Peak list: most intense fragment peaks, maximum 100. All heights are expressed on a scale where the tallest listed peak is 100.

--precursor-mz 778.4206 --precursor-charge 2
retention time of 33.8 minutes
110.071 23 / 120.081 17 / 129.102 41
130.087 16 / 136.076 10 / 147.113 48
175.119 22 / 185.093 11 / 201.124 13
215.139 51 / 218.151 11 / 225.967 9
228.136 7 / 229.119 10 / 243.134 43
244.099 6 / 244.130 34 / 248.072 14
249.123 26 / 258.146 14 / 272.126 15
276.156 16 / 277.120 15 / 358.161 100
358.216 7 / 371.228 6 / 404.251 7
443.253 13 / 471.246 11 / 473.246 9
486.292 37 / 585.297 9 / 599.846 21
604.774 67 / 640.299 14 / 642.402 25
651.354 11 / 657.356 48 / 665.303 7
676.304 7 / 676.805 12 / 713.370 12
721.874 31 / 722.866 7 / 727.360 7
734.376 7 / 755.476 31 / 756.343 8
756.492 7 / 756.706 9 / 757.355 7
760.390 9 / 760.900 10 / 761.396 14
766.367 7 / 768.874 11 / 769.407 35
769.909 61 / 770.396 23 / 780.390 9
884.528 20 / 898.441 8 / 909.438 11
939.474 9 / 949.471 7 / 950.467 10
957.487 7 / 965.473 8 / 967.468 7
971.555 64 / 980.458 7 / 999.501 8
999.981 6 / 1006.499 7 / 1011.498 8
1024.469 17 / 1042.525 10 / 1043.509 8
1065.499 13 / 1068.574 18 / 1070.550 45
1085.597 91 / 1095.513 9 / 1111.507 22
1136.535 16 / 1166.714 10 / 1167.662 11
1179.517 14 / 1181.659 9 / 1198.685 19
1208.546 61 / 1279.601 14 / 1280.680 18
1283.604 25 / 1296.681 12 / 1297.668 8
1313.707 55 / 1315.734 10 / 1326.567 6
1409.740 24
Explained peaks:
b3 358.16
y9 1085.60
y8 971.56
prec-NH3++ 769.91
y11 1313.71
a2 215.14
y1 147.11
y11++ 657.36
b9 1070.55
b2 243.13
y1-H2O 129.10
y4 486.29
prec-H2O++ 769.41
y6 755.48
y12++ 721.87
y5 642.40
b12 1409.74
y10++ 599.85
y7 884.53
y10 1198.69
y9-NH3 1068.57
b11 1280.68
y1-NH3 130.09
y2 276.16
y2-H2O 258.15
a4 443.25
DL-CO internal 201.12
y11-NH3 1296.68
y12-NH3++ 713.37
b4 471.25
DL internal 229.12
b5 585.30
y10-NH3 1181.66
LN internal 228.14
y3-H2O 371.23
Peptide: LEDLNSELRPLEK, 0.99
Mass error: +0.8 ppm | Matched intensity: 56% | Observed mass: 1554.827 Da | Order taken from the database: P10-L11

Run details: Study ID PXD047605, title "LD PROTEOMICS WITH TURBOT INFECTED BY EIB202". Sample from Scophthalmus maximus. Conditions of this sample: material: liver lipid droplets; time: 48 hours post-injection; treatment: PBS injection (control). The peptides come from proteins digested with trypsin. MS instrument: Q Exactive HF | fragmentation: HCD.